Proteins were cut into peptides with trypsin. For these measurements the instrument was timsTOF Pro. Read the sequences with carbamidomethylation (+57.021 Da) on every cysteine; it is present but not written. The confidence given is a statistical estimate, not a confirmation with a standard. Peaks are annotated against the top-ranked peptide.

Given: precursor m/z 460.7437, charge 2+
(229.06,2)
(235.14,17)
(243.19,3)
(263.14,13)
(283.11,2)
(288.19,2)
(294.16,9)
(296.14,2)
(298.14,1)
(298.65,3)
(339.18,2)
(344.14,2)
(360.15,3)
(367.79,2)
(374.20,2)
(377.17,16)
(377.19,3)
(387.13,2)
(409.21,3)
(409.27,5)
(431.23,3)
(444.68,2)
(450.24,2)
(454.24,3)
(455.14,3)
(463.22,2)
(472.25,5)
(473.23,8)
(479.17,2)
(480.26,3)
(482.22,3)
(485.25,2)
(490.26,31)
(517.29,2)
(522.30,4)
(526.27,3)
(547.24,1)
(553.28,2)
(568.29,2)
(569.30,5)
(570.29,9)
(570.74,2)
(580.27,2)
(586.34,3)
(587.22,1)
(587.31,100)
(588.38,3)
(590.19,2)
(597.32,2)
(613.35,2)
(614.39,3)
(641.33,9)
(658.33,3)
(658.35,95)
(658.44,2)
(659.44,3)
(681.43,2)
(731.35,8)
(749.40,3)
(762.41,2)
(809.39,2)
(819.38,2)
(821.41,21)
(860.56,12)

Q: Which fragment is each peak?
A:
ion	m/z
y3+	377.17
y4+	490.26
y5+	587.31
y5++	294.16
y6+	658.35
y7+	821.41
b2+	263.14
b4+	431.23
y3-NH3+	360.15
y4-H2O+	472.25
y4-NH3+	473.23
y5-H2O+	569.30
y5-NH3+	570.29
y6-NH3+	641.33
a2+	235.14

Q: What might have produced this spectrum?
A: VYAPLSDR 99%

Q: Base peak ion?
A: m/z 587.31 is labelled y5+, which refers to the last 5 residues (PLSDR), charge 1+.

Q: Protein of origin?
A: TonB-dependent receptor (CCNA_00615, A0A0H3C5V2), residues 623 to 630.